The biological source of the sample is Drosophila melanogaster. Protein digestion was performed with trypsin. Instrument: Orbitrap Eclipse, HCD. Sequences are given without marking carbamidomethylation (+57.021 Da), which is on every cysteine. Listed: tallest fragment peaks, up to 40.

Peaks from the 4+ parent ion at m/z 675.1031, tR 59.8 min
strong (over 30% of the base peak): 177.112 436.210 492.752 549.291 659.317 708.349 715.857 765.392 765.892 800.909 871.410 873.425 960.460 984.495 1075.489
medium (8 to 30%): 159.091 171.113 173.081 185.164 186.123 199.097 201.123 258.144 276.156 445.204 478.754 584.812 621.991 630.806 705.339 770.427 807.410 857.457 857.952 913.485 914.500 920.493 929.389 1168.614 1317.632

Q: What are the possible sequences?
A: M(ox)RYVAAYLLAVLGGKDSPANSDLEK 0.99

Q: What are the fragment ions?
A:
b_7 871.410
b_8 984.495
y_16++ 800.909
y_8 873.425
y_13++ 659.317
y_14++ 715.857
b_6 708.349
b_8++ 492.752
y_10 1075.489
y_15++ M+1 765.892
y_9 960.460
b_7++ 436.210
y_15++ 765.392
b_9++ 549.291
y_17++ M+1 857.952
b_10 1168.614
y_17++ 857.457
b_10++ 584.812
y_6 705.339
b_7-CH4SO 807.410
int VA 171.113
y_13 1317.632
int GK 186.123
y_2 276.156
y_2-H2O 258.144
b_8-CH4SO 920.493
y_12++ 630.806